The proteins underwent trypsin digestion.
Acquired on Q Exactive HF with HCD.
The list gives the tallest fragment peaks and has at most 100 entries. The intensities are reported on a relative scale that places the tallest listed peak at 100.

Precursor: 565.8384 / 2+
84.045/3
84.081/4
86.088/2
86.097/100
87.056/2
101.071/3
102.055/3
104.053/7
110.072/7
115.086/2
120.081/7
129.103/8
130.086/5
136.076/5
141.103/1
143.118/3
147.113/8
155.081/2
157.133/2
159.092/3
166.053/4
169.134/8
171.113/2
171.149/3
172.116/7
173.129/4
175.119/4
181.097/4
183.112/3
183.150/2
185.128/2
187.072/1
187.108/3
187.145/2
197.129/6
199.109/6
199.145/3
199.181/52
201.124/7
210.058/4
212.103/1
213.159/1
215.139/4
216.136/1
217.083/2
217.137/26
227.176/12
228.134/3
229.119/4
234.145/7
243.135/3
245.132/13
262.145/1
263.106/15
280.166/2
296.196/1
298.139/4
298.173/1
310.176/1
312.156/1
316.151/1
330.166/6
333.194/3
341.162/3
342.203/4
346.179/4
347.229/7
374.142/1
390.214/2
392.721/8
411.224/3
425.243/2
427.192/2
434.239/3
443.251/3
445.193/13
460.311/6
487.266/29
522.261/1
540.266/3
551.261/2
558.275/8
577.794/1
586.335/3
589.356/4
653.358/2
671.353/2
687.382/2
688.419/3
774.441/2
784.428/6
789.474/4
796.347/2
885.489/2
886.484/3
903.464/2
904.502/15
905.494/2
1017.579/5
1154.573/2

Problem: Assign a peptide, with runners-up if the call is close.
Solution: ILDTVEILSK
P(correct): 99%

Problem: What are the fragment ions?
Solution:
y1: 147.113
y2: 234.145
y3: 347.229
y4: 460.311
y5: 589.356
y6: 688.419
y7: 789.474
y8: 904.502
y9: 1017.579
b2: 227.176
b3: 342.203
b4: 443.251
y1-H2O: 129.103
y1-NH3: 130.086
y2-H2O: 216.136
y8-H2O: 886.484
b4-H2O: 425.243
a2: 199.181
int(TV-CO): 173.129
int(TV-H2O): 183.112
int(TV): 201.124
int(EI-CO): 215.139
int(DT): 217.083
int(LD): 229.119
int(EI): 243.135
int(DTV-H2O): 298.139
int(LDT-H2O): 312.156
int(DTV): 316.151
int(LDT): 330.166
int(DTVE): 445.193
immonium E-H2O: 84.045
immonium K-NH3: 84.081
immonium L/I: 86.097
immonium E: 102.055

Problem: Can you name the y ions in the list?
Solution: y1, y2, y3, y4, y5, y6, y7, y8 and y9.

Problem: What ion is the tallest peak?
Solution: m/z 86.097 is identified as immonium L/I, representing the immonium ion of leucine or isoleucine.

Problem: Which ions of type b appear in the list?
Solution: b2, b3 and b4.